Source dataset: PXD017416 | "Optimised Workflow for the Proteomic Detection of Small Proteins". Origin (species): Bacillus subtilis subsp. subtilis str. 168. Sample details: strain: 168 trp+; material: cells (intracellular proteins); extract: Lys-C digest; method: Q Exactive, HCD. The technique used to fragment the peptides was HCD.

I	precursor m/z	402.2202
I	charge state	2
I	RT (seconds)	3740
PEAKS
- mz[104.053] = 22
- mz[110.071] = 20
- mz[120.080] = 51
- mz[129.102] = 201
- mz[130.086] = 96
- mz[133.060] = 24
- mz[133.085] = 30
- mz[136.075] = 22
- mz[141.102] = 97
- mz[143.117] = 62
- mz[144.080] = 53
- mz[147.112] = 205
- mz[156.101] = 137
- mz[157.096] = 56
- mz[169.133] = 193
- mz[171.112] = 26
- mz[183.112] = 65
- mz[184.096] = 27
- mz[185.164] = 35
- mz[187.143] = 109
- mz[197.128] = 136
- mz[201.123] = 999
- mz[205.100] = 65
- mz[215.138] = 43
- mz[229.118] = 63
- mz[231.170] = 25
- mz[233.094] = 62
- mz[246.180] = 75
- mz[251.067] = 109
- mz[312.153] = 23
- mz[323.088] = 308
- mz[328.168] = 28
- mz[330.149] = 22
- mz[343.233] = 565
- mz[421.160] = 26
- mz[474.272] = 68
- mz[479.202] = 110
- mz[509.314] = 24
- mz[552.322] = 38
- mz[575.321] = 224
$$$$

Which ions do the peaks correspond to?
y(1) +K 147.112; y(2) +V 246.180; y(3) +P 343.233; y(4) +M 474.272; y(5) +T 575.321; b(2) +DI 229.118; y(1)-18 129.102; y(1)-17 130.086; b(3)-18 312.153; a(2) 201.123; internal PV-28 169.133; internal IT-28 187.143; internal PV 197.128; internal TM-28 205.100; internal IT 215.138; internal TM 233.094; internal MPV 328.168; internal TMP 330.149; imm(M) 104.053

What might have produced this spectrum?
DITMPVK [firm]

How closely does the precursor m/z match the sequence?
Taking 402.2202 as the calculated m/z, the error equals 0.0 ppm.

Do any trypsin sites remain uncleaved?
None present.

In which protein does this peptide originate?
Protein CcdB (ccdB, P45709), residues 53 to 59.